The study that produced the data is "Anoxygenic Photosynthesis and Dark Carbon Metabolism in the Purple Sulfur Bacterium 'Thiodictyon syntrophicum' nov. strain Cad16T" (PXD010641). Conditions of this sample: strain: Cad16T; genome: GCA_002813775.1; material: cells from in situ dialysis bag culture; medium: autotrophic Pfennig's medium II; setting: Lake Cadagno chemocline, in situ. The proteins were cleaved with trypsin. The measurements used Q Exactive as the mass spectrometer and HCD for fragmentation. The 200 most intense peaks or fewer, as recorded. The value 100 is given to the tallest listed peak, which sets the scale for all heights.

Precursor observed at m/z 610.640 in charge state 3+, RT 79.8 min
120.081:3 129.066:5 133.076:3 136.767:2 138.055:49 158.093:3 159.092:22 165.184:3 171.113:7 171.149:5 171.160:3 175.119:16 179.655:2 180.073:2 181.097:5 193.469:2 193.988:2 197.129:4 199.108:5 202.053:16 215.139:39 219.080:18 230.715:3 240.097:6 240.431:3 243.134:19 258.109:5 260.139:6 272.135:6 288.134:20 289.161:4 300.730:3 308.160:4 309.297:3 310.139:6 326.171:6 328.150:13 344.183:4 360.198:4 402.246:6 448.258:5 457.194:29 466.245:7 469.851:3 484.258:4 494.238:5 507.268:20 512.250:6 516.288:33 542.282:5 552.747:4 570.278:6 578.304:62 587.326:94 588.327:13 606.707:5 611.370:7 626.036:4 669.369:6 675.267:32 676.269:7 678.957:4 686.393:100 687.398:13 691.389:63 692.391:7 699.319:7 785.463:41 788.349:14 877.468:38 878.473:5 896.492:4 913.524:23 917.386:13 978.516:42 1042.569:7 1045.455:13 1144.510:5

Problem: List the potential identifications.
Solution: AM(+15.99)PTEELEQVVANINR (high)

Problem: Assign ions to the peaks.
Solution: 686.393 (y6) | 587.326 (y5) | 785.463 (y7) | 215.139 (internal EL-CO) | 516.288 (y4) | 675.267 (b6) | 457.194 (internal PTEE) | 913.524 (y8) | 288.134 (a3) | 243.134 (internal EL) | 219.080 (b2) | 175.119 (y1) | 788.349 (b7) | 687.398 (y6 M+1) | 588.327 (y5 M+1) | 917.386 (b8) | 1045.455 (b9) | 328.150 (internal PTE) | 699.319 (internal PTEELE) | 676.269 (b6 M+1) | 1042.569 (y9) | 171.113 (internal VA) | 310.139 (internal PTE-H2O) | 240.097 (internal EQ-H2O) | 402.246 (y3) | 570.278 (internal PTEEL) | 669.369 (y6-NH3) | 272.135 (y2-NH3) | 1144.510 (b10) | 258.109 (internal EQ) | 181.097 (internal PT-H2O) | 199.108 (internal PT) | 896.492 (y8-NH3) | 289.161 (y2) | 158.093 (y1-NH3)

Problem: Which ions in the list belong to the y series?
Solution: y1, y2, y3, y4, y5, y6, y7, y8 and y9.

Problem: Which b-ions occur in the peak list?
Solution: b2, b6, b7, b8, b9 and b10.

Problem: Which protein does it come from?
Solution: Isochorismatase (THSYN_24295, A0A2K8UE59), residues 23 to 38.